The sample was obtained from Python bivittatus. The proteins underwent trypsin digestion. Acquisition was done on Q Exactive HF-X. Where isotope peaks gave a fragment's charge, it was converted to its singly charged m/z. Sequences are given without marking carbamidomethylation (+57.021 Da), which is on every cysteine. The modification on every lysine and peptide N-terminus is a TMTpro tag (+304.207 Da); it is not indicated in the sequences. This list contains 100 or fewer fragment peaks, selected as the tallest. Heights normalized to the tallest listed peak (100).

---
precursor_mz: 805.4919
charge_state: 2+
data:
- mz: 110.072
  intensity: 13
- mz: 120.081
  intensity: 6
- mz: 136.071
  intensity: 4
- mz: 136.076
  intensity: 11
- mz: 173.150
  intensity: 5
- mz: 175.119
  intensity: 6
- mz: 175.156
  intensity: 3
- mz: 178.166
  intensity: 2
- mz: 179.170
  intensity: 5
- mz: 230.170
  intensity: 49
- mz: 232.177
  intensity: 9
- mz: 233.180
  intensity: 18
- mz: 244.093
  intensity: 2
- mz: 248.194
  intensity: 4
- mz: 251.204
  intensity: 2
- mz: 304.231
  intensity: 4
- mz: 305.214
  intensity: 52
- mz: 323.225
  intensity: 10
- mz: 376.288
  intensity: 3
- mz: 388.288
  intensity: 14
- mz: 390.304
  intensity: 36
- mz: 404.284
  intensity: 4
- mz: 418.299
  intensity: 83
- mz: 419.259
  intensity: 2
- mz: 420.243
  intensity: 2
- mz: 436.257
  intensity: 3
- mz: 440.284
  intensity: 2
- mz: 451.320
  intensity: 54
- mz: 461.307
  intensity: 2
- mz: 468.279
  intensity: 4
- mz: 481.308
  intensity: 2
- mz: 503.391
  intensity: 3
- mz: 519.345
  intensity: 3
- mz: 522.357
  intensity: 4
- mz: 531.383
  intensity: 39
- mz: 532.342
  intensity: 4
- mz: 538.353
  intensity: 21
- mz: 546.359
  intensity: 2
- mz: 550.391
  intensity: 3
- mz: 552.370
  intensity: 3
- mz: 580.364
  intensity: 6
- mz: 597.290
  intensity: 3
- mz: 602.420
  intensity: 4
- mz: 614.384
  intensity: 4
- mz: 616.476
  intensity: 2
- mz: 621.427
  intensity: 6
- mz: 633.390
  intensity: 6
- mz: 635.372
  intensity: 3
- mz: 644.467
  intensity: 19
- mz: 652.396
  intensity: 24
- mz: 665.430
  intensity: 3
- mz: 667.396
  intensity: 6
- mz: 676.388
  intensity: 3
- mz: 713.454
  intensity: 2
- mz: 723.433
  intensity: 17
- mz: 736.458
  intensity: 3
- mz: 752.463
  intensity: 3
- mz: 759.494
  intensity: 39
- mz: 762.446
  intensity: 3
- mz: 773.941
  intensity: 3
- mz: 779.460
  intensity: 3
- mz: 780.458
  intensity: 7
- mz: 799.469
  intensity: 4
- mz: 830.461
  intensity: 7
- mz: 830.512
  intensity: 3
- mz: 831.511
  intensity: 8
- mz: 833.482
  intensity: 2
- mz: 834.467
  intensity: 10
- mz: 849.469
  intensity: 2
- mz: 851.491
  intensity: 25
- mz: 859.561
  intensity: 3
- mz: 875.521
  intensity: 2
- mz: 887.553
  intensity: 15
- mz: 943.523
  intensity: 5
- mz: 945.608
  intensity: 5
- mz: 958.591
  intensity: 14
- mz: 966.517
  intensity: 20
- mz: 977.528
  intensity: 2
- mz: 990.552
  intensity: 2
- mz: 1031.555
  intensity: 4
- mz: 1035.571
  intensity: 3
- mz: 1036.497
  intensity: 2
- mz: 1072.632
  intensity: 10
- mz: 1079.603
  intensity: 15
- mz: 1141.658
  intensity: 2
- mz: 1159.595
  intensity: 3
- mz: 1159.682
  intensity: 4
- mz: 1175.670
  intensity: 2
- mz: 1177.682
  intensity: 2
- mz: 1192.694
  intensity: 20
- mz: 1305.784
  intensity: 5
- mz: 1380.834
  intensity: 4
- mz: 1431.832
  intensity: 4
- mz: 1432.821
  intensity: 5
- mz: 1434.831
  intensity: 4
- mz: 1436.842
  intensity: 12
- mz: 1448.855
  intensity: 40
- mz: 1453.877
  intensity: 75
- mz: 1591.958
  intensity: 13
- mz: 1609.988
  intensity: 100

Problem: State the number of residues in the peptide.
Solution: 9 amino acid residues.

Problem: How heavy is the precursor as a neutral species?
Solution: By the relation M = (m/z − 1.00728) × 2, M is 1608.969 Da.

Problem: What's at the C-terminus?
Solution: K, lysine.

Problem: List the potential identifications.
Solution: ILLDQANSK
Match probability: 0.99

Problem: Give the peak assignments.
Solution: y1 +K = 451.32 | y2 +S = 538.35 | y3 +N = 652.40 | y4 +A = 723.43 | y5 +Q = 851.49 | y6 +D = 966.52 | y7 +L = 1079.60 | y8 +L = 1192.69 | b1 +I = 418.30 | b2 +L = 531.38 | b3 +L = 644.47 | b4 +D = 759.49 | b5 +Q = 887.55 | b6 +A = 958.59 | b7 +N = 1072.63 | y3-NH3 = 635.37 | y5-H2O = 833.48 | y5-NH3 = 834.47 | y8-NH3 = 1175.67 | b8-H2O = 1141.66 | a1 = 390.30 | a2 = 503.39 | a3 = 616.48 | a5 = 859.56 | p = 1609.99 | int. DQ = 244.09 | intact tag = 305.21

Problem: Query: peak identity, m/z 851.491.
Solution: m/z 851.491 is y5: the last 5 residues (QANSK), charge 1+.

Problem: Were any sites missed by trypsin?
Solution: Zero.